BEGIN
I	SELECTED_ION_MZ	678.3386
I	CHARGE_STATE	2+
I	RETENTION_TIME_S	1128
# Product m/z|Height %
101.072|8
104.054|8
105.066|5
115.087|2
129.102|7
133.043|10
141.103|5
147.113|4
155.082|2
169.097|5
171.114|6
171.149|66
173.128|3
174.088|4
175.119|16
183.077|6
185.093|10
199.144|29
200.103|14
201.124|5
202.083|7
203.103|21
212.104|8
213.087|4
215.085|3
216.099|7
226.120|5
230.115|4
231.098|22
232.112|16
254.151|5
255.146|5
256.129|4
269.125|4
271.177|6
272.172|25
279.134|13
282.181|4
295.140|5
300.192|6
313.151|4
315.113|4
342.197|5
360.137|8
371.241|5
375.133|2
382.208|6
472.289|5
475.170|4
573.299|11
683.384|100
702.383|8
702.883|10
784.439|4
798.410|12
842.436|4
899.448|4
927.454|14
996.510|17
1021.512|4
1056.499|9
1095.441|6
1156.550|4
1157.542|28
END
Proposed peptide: VVTEEDPNTVPR, probability 0.99
Molecular formula: C57H94N16O22
Theoretical neutral mass: 1354.6729 Da
Error: -7.5 ppm
Share of listed intensity explained: 63%
Bond coverage: 9 of 11
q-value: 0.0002
Species: Felis catus
Observed mass: 1354.663 Da
Order not fixed by the main ion series: P7-N8
Interpreted peaks: {"683.384": "y6", "171.149": "a2", "199.144": "b2", "1157.542": "y10", "272.172": "y2", "231.098": "int. TE", "203.103": "int. TE-CO", "175.119": "y1", "927.454": "y8", "798.410": "y7", "185.093": "int. DP-CO", "1056.499": "y9", "212.104": "int. PN", "216.099": "int. NT", "300.192": "b3", "255.146": "y2-NH3", "201.124": "int. VT", "342.197": "y6^2+", "371.241": "y3", "295.140": "int. PNT-H2O", "472.289": "y4", "213.087": "int. DP", "282.181": "b3-H2O", "475.170": "int. TEED", "313.151": "int. PNT", "173.128": "int. VT-CO"}

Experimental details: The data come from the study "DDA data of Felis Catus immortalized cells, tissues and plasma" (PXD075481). Species of origin: Felis catus. Resource study building a PeptideAtlas of the domestic cat proteome from immortalized feline cell lines, several tissues and serum using DDA proteomics. Tissues come from a single healthy cat, acquired as technical replicate runs; the aim is identification coverage, not comparison between groups. Experimental condition: material: brain tissue; health: healthy. Protease used: trypsin. MS instrument: Q Exactive HF | fragmentation: HCD.